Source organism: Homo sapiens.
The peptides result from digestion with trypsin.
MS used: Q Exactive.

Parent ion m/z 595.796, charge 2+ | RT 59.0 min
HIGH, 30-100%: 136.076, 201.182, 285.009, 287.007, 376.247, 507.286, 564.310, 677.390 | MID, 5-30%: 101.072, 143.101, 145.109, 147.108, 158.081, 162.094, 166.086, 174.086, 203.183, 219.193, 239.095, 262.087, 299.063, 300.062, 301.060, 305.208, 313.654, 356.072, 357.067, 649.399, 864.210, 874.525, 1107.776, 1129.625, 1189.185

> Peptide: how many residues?
It contains 8 residues.

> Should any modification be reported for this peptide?
Yes, the peptide has an iTRAQ 8-plex tag on the N-terminus and oxidation on M5.

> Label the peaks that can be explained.
564.310 -> b3, 376.247 -> b1, 677.390 -> b4, 507.286 -> b2, 166.086 -> y1, 649.399 -> a4

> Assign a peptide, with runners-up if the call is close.
1. (+304.21)-AMGIM(+15.99)NSF | 99%

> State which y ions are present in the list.
y1.

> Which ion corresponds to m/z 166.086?
m/z 166.086 corresponds to y1, i.e. the last residue (F), charge 1+.

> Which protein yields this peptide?
Histone H2B type 3-B (H2BC26, Q8N257), residues 59 to 66; number of other genes with the same peptide: 15.

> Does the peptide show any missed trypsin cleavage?
It has none.